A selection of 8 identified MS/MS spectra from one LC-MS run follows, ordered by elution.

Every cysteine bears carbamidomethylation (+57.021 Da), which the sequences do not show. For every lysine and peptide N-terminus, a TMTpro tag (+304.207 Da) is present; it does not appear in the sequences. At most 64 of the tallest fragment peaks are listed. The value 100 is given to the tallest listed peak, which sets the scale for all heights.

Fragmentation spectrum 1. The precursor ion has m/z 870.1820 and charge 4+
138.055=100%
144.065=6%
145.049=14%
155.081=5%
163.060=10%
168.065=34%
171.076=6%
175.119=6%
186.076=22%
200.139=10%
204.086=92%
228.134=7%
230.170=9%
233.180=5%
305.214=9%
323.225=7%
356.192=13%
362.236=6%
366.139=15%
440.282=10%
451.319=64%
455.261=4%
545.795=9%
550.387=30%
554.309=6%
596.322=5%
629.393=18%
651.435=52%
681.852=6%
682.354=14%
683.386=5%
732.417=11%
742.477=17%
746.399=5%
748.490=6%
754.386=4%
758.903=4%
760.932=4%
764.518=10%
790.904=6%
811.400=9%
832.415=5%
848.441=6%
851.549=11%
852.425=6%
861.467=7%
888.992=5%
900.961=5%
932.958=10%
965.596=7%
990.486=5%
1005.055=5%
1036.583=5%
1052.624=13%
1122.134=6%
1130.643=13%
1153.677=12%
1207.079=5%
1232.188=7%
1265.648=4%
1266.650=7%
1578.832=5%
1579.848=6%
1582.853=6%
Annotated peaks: 451.319 [y1+] | 550.387 [y2+] | 651.435 [y3+] | 764.518 [y4+] | 851.549 [y5+] | 965.596 [y6+] | 1052.624 [y7+] | 1153.677 [y8+] | 138.055 [HexNAc fragment oxonium] | 144.065 [HexNAc fragment oxonium] | 168.065 [HexNAc-2H2O oxonium] | 186.076 [HexNAc-H2O oxonium] | 204.086 [HexNAc oxonium] | 366.139 [HexHexNAc oxonium] | 1130.643 [Y0++] | 1232.188 [Y1++] | 200.139 [QV-CO internal] | 228.134 [QV internal] | 305.214 [tag ion]
Top candidate: NLQVYN(HexNAc2Hex5)ATSNSLTVK via the M+1 peak (prob. 0.90)

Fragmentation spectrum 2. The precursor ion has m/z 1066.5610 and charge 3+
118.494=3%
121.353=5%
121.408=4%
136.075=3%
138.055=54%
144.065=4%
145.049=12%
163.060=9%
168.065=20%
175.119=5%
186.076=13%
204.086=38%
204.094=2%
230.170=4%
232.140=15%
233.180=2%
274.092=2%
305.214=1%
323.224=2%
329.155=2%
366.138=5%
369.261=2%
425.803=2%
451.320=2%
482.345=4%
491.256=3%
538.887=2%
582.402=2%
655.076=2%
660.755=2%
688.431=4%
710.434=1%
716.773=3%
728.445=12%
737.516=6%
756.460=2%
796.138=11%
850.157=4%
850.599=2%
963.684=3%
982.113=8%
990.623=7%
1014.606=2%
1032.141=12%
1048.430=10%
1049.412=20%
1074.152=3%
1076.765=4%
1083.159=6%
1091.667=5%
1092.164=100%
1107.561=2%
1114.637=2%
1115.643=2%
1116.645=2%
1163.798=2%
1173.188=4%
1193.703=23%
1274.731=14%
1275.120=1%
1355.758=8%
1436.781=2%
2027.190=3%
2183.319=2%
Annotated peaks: 175.119 [y1+] | 491.256 [y4+] | 737.516 [b1+] | 369.261 [b1++] | 850.599 [b2+] | 425.803 [b2++] | 963.684 [b3+] | 482.345 [b3++] | 1076.765 [b4+] | 538.887 [b4++] | 1163.798 [b5+] | 582.402 [b5++] | 138.055 [HexNAc fragment oxonium] | 144.065 [HexNAc fragment oxonium] | 168.065 [HexNAc-2H2O oxonium] | 186.076 [HexNAc-H2O oxonium] | 204.086 [HexNAc oxonium] | 366.138 [HexHexNAc oxonium] | 660.755 [Y0+++] | 728.445 [Y1+++] | 796.138 [Y2+++] | 850.157 [Y3+++] | 990.623 [Y0++] | 1092.164 [Y1++] | 1193.703 [Y2++] | 1274.731 [Y3++] | 1355.758 [Y4++] | 1436.781 [Y5++] | 2183.319 [Y1+] | 305.214 [tag ion]
Top candidate: KLLLSIN(HexNAc2Hex5)VTNTR via the M+1 peak (prob. 0.90)

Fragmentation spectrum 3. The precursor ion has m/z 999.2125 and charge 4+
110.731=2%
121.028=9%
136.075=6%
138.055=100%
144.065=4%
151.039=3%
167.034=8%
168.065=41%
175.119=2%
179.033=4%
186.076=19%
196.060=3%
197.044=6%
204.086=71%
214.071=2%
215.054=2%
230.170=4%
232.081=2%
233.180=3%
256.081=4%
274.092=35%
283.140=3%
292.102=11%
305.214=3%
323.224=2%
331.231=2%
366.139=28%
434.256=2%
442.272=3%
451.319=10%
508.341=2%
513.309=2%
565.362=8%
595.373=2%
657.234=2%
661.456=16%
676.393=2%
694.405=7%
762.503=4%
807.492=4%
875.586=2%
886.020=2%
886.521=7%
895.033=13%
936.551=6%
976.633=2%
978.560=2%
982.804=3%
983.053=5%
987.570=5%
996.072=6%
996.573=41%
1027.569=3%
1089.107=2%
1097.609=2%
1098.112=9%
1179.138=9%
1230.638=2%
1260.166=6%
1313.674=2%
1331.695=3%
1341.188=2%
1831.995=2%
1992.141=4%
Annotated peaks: 451.319 [y1+] | 661.456 [y3+] | 331.231 [y3++] | 762.503 [y4+] | 875.586 [y5+] | 976.633 [y6+] | 442.272 [b1+] | 513.309 [b2+] | 1027.569 [b6+] | 138.055 [HexNAc fragment oxonium] | 144.065 [HexNAc fragment oxonium] | 168.065 [HexNAc-2H2O oxonium] | 186.076 [HexNAc-H2O oxonium] | 204.086 [HexNAc oxonium] | 274.092 [NeuAc-H2O oxonium] | 292.102 [NeuAc oxonium] | 366.139 [HexHexNAc oxonium] | 657.234 [HexHexNAcNeuAc oxonium] | 895.033 [Y0++] | 996.573 [Y1++] | 1098.112 [Y2++] | 1179.138 [Y3++] | 1260.166 [Y4++] | 1341.188 [Y5++] | 1992.141 [Y1+] | 305.214 [tag ion]
Top candidate: HAN(HexNAc4Hex5NeuAc2)WTLTPLK (prob. 0.90)

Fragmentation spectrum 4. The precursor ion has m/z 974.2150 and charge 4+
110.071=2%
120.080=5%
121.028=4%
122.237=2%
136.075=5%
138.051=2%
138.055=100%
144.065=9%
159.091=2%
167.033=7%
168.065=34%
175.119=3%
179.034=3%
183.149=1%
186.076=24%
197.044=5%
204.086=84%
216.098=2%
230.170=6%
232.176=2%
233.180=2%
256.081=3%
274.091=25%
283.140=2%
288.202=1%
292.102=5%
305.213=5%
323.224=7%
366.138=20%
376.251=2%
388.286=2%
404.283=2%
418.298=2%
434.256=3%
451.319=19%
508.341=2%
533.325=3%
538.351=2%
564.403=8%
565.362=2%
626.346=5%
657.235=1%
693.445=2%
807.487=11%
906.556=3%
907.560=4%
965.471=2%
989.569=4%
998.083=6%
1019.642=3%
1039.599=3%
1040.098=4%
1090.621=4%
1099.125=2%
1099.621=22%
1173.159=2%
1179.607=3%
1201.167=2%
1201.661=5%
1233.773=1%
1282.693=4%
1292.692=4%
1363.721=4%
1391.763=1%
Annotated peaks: 451.319 [y1+] | 564.403 [y2+] | 693.445 [y3+] | 807.487 [y4+] | 906.556 [y5+] | 1019.642 [y6+] | 1233.773 [y8+] | 434.256 [b1+] | 533.325 [b2+] | 138.055 [HexNAc fragment oxonium] | 144.065 [HexNAc fragment oxonium] | 168.065 [HexNAc-2H2O oxonium] | 186.076 [HexNAc-H2O oxonium] | 204.086 [HexNAc oxonium] | 366.138 [HexHexNAc oxonium] | 998.083 [Y0++] | 1099.621 [Y1++] | 1201.167 [Y2++] | 305.213 [tag ion] | 1201.661 [Y2++ isotope]
Top candidate: EVNDTLLVNELK, glycosylated (about 1899 Da of glycan, composition uncertain) (prob. 0.90)

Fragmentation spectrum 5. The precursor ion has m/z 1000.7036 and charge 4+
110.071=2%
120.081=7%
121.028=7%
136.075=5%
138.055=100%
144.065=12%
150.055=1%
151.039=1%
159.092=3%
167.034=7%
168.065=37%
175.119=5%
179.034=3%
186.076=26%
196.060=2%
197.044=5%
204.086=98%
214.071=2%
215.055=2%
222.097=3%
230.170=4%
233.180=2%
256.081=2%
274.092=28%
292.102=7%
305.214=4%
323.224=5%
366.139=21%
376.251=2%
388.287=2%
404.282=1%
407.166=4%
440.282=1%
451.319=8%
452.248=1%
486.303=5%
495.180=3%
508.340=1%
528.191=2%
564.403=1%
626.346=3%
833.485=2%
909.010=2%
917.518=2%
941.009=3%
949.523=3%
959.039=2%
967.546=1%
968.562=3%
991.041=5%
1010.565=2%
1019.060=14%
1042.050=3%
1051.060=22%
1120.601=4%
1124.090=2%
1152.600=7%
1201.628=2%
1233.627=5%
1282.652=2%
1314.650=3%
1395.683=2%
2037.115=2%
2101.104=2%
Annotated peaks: 175.119 [y1+] | 486.303 [y4+] | 833.485 [y7+] | 452.248 [b1+] | 138.055 [HexNAc fragment oxonium] | 144.065 [HexNAc fragment oxonium] | 168.065 [HexNAc-2H2O oxonium] | 186.076 [HexNAc-H2O oxonium] | 204.086 [HexNAc oxonium] | 274.092 [NeuAc-H2O oxonium] | 292.102 [NeuAc oxonium] | 366.139 [HexHexNAc oxonium] | 528.191 [Hex2HexNAc oxonium] | 949.523 [Y0++] | 1051.060 [Y1++] | 1124.090 [Y1+Fuc++] | 1233.627 [Y3++] | 1314.650 [Y4++] | 1395.683 [Y5++] | 2101.104 [Y1+] | 120.081 [imm F] | 305.214 [tag ion]
Top candidate: M(ox)IEN(HexNAc5Hex4Fuc1NeuAc1)GSLSFLPTLR via the M+1 peak (prob. 0.90)

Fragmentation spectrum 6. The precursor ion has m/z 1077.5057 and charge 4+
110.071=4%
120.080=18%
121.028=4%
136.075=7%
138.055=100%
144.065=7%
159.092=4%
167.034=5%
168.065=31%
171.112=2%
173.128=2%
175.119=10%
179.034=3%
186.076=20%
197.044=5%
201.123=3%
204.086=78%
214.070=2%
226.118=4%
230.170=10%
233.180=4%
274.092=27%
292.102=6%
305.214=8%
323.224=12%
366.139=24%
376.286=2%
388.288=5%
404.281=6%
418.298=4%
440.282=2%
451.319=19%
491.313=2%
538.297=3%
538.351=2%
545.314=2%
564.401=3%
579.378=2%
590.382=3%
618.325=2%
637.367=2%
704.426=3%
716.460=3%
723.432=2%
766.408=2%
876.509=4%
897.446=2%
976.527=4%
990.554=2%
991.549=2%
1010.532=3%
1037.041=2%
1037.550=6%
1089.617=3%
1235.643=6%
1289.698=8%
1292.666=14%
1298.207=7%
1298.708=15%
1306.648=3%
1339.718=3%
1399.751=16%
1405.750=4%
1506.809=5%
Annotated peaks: 175.119 [y1+] | 538.297 [y4+] | 637.367 [y5+] | 766.408 [y6+] | 897.446 [y7+] | 1010.532 [y8+] | 1235.643 [y10+] | 618.325 [y10++] | 1292.666 [y11+] | 1405.750 [y12+] | 404.281 [b1+] | 491.313 [b2+] | 590.382 [b3+] | 704.426 [b4+] | 876.509 [b6+] | 990.554 [b7+] | 1089.617 [b8+] | 376.286 [a1+] | 138.055 [HexNAc fragment oxonium] | 144.065 [HexNAc fragment oxonium] | 168.065 [HexNAc-2H2O oxonium] | 186.076 [HexNAc-H2O oxonium] | 204.086 [HexNAc oxonium] | 274.092 [NeuAc-H2O oxonium] | 292.102 [NeuAc oxonium] | 366.139 [HexHexNAc oxonium] | 1298.207 [Y0++] | 1399.751 [Y1++] | 171.112 [LG internal] | 173.128 [VT-CO internal] | 201.123 [VT internal] | 226.118 [PQ internal] | 136.075 [imm Y] | 305.214 [tag ion] | 991.549 [b7+ isotope] | 1298.708 [Y0++ isotope]
Top candidate: VSVNTAN(HexNAc3Hex5NeuAc1)VTLGPQLMEVTVYR via the M+1 peak (prob. 0.90)

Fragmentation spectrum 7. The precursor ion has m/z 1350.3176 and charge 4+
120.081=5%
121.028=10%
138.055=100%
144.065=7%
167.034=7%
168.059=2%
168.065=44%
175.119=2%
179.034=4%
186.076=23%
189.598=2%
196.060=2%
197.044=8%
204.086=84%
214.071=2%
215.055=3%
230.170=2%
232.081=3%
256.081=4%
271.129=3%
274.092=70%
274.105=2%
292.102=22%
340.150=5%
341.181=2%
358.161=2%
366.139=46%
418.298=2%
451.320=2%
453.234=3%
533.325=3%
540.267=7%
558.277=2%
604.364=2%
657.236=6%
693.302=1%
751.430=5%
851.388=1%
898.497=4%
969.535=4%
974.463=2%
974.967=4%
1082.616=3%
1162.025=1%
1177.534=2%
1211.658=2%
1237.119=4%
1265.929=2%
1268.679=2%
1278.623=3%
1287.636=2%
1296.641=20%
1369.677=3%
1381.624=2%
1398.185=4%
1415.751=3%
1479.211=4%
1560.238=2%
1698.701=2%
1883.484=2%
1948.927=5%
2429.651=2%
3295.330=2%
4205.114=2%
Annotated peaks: 175.119 [y1+] | 418.298 [b1+] | 533.325 [b2+] | 604.364 [b3+] | 751.430 [b4+] | 898.497 [b5+] | 969.535 [b6+] | 1082.616 [b7+] | 1211.658 [b8+] | 1268.679 [b9+] | 1415.751 [b10+] | 138.055 [HexNAc fragment oxonium] | 144.065 [HexNAc fragment oxonium] | 168.065 [HexNAc-2H2O oxonium] | 186.076 [HexNAc-H2O oxonium] | 204.086 [HexNAc oxonium] | 274.092 [NeuAc-H2O oxonium] | 292.102 [NeuAc oxonium] | 366.139 [HexHexNAc oxonium] | 657.236 [HexHexNAcNeuAc oxonium] | 1296.641 [Y1++] | 1369.677 [Y1+Fuc++] | 1398.185 [Y2++] | 1479.211 [Y3++] | 1560.238 [Y4++] | 120.081 [imm F]
Top candidate: LDAFFALEGFPTEPN(HexNAc5Hex6Fuc1NeuAc3)SSSR via the M+2 peak (prob. 0.90)

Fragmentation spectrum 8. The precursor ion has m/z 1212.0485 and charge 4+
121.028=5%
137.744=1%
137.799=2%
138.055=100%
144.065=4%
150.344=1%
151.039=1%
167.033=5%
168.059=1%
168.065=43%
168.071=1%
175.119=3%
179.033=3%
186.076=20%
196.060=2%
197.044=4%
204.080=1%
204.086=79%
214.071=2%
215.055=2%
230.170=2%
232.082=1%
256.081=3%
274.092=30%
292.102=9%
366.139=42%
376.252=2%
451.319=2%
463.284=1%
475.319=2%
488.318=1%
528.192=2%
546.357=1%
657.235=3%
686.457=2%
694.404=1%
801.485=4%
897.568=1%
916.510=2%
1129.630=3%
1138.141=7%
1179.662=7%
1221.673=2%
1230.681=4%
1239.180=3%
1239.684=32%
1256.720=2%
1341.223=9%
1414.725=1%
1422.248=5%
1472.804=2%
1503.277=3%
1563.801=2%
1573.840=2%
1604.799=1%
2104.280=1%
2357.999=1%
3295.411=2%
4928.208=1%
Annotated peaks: 175.119 [y1+] | 488.318 [y4+] | 686.457 [y6+] | 801.485 [y7+] | 916.510 [y8+] | 1256.720 [y11+] | 1472.804 [y13+] | 1573.840 [y14+] | 376.252 [b1+] | 475.319 [b2+] | 1239.684 [y11-NH3+] | 138.055 [HexNAc fragment oxonium] | 144.065 [HexNAc fragment oxonium] | 168.065 [HexNAc-2H2O oxonium] | 186.076 [HexNAc-H2O oxonium] | 204.086 [HexNAc oxonium] | 274.092 [NeuAc-H2O oxonium] | 292.102 [NeuAc oxonium] | 366.139 [HexHexNAc oxonium] | 528.192 [Hex2HexNAc oxonium] | 657.235 [HexHexNAcNeuAc oxonium] | 1138.141 [Y0++] | 1341.223 [Y2++] | 1422.248 [Y3++] | 1503.277 [Y4++]
Top candidate: AVN(HexNAc5Hex6NeuAc2)ITSENLIDDVVSLIR (prob. 0.90)

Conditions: Sample source (organism): Homo sapiens. The proteins were cleaved with trypsin. Acquired on Orbitrap Exploris 480 with HCD.